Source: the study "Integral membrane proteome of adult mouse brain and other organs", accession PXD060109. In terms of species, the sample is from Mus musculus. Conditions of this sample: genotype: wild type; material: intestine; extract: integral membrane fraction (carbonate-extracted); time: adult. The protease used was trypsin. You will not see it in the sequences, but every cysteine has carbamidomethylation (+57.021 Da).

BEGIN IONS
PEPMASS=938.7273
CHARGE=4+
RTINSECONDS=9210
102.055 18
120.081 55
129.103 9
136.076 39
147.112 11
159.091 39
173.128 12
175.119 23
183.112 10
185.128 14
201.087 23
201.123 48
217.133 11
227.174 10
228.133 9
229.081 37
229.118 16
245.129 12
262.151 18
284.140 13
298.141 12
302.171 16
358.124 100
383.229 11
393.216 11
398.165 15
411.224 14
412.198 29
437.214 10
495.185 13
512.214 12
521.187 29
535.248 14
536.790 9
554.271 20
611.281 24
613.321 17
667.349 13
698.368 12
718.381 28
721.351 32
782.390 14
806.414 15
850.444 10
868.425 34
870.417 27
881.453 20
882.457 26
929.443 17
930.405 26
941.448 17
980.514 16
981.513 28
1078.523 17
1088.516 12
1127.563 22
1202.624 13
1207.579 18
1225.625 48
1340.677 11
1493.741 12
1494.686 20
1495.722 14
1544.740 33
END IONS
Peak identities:
  147.112 y1
  535.248 y4
  721.351 y6
  868.425 y7
  981.513 y8
  1225.625 y10
  613.321 y10^2+
  1340.677 y11
  1544.740 y13
  1127.563 y20^2+
  229.118 b2
  129.103 y1-H2O
  870.417 y15-H2O^2+
  298.141 b3-H2O
  411.224 b4-H2O
  698.368 b7-H2O
  102.055 a1
  201.123 a2
  398.165 internal PDGQ
  611.281 internal PDGQNV
  120.081 Imm-F
  159.091 Imm-W
Likeliest peptide: EVSISSIVAWILAEVPDGQNVGFDPFLFSVDSWK
ID confidence: very likely, 90%
Explained intensity: 40% | Backbone bonds with an ion: 10 of 33 | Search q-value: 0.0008 | Source protein: Xaa-Pro aminopeptidase 2 (Xpnpep2, B1AVD1) | Position in protein: 134-167 | Neutral mass: 3750.880 Da | Order taken from the database: E1-V2, S3-E14, V15-V21, G22-F23, P25-F26, S29-V30, D31-W33